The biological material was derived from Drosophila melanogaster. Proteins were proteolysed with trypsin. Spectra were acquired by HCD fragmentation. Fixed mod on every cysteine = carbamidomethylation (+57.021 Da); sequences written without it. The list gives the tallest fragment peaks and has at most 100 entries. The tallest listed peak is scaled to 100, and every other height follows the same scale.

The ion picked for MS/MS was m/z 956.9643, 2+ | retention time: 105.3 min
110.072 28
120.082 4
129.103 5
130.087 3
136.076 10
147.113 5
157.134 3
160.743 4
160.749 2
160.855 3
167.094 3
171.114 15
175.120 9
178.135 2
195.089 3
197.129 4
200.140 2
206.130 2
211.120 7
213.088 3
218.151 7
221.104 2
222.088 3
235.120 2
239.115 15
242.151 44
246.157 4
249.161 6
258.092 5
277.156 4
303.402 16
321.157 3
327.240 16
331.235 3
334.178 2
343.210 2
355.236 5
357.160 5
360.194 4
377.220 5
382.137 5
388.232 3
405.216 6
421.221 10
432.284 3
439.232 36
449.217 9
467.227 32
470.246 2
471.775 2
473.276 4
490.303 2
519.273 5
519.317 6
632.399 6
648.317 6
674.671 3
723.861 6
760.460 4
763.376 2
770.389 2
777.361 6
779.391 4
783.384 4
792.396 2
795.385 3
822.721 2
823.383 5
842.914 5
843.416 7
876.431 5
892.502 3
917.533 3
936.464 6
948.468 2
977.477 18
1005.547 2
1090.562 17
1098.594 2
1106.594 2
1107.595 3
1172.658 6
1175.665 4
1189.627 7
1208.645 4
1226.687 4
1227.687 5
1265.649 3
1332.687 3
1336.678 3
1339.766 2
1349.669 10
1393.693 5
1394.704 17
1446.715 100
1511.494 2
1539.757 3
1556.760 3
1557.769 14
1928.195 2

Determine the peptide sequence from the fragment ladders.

The neutral mass is 1911.914 Da for the 2+ precursor at m/z 956.9643.

y ions: C-terminus first, starting mass water plus a proton (19.018):
y1 175.120: +156.102 = R
y2 246.157: +71.037 = A
y4 388.232: +142.075 = a mass that would fit A + A
y5 519.273: +131.041 = M
y6 648.317: +129.044 = E
y7 777.361: +129.044 = E
y8 876.431: +99.070 = V
y9 977.477: +101.046 = T
y10 1090.562: +113.085 = L/I
y11 1189.627: +99.065 = V
y12 1349.669: +160.042 = C(+57.02)
y13 1446.715: +97.046 = P
Step from the final y ion to the whole peptide (MH+): 466.21 = a stretch of undetermined residues

The b series is read from the N-terminus and starts from a proton (1.007):
b 467.227: +466.220 = a stretch of undetermined residues
b 823.383: +356.156 = a stretch of undetermined residues
b 936.464: +113.081 = L/I

These steps get as far as (466.220 Da)PCVLTVEEM(142.075 Da)AR, leaving the gaps open. Each L may be isoleucine.

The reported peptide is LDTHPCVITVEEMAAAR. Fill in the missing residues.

The gap of 466.220 is LDTH, calculated 466.218.
The gap of 142.075 is AA, calculated 142.074.
Its calculated mass is 1911.918 Da, and the precursor gives 1911.914.

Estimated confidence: high
Annotated peaks: immonium H 110.07; y_1 175.12; y_2 246.16; internal PCV 357.16; y_4 388.23; a_4 439.23; b_4-H2O 449.22; b_4 467.23; internal PCVI 470.25; y_5 519.27; y_6 648.32; y_13++ 723.86; y_7 777.36; y_14-H2O++ 783.38; y_14++ 792.40; a_7 795.39; b_7 823.38; y_15++ 842.91; y_15++ isotope 843.42; y_8 876.43; b_8 936.46; y_9 977.48; y_10 1090.56; y_11 1189.63; y_12 1349.67; y_13 1446.72
Probably mixed in: IGAIYEGTTNMQLSTIAK, 2+, precursor 956.00. Ions: y_1 147.11; b_2 171.11; y_2 218.15; b_3 242.15; y_3 331.24; b_4 355.24; y_4 432.28; y_5 519.32; y_6 632.40; y_7 760.46; y_9 1005.55; y_10 1106.59